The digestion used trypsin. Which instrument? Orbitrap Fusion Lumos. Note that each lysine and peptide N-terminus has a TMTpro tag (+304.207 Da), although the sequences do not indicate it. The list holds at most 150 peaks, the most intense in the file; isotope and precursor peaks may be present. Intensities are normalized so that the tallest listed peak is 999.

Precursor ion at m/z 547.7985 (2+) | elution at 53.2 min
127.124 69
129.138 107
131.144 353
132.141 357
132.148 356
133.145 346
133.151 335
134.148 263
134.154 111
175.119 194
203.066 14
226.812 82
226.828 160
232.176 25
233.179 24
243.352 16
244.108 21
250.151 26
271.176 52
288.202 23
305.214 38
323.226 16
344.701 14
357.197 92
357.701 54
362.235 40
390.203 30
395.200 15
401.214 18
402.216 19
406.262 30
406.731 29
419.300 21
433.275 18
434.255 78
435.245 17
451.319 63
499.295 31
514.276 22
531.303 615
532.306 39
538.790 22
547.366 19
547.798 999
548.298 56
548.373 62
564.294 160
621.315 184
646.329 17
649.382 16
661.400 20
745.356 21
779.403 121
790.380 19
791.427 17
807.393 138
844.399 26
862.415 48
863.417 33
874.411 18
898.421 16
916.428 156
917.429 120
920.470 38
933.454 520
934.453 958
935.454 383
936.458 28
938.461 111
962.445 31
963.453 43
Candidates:
1) GSDGWLR - 98%
Mods: only the fixed ones; Backbone bonds with an ion: 6 of 6; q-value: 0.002; Measured neutral mass: 1093.582 Da; Stretches of unproven order: none
Explained peaks: reporter = 127.12; reporter = 129.14; reporter = 131.14; reporter = 132.14; reporter = 132.15; reporter = 133.15; reporter = 133.15; reporter = 134.15; reporter = 134.15; y1 = 175.12; y2-NH3 = 271.18; y2 = 288.20; intact tag = 305.21; b1 = 362.24; y4-NH3 = 514.28; y4 = 531.30; y4+i = 532.31; precursor-H2O^2 = 538.79; precursor^2 = 547.80; precursor^2+i = 548.30; b3 = 564.29; b4 = 621.32; y5 = 646.33; a5 = 779.40; b5 = 807.39; b6 = 920.47